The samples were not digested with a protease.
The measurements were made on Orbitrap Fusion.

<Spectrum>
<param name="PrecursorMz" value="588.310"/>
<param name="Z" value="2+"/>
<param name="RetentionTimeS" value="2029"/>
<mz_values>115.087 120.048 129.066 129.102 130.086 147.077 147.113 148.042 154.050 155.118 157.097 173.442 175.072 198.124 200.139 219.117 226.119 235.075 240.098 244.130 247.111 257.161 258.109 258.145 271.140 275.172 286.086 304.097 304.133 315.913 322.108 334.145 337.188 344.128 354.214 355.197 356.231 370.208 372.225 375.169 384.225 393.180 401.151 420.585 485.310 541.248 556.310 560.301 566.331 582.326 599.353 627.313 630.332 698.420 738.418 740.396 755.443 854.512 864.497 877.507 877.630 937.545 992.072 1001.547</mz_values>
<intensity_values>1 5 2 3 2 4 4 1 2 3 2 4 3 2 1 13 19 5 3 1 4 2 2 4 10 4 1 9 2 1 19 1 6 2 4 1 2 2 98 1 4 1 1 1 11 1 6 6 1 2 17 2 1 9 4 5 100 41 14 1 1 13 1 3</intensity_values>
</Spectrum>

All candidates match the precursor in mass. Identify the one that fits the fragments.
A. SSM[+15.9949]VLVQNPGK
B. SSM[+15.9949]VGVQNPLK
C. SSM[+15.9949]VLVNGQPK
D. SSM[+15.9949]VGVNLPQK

It is D, SSM[+15.9949]VGVNLPQK. Compare the matched b and y ions: 6 for A, 8 for B, 7 for C and 11 for D.

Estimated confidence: 0.99
Explained peaks:
ion	m/z
y(7)	755.443
y(3)	372.225
y(8)	854.512
b(3)	322.108
int PQ	226.119
y(5)	599.353
int M[+15.9949]V-28	219.117
y(9)-64	937.545
y(4)	485.310
int GVN	271.140
b(3)-18	304.097
y(6)	698.420
parent-64(2+)	556.310
b(8)-64	740.396
int SM[+15.9949]	235.075
y(2)	275.172
y(2)-17	258.145
y(3)-18	354.214
int M[+15.9949]V	247.111
y(1)	147.113
y(7)-17	738.418
a(2)	147.077
int GVNL	384.225
y(9)	1001.547
y(1)-18	129.102
b(2)	175.072
b(3)-64	258.109
int M[+15.9949]VG	304.133
b(7)-64	627.313
y(5)-17	582.326
y(2)-18	257.161
int PQ-28	198.124
int VGVN	370.208
int VG	157.097
y(1)-17	130.086
y(3)-17	355.197
int SM[+15.9949]V	334.145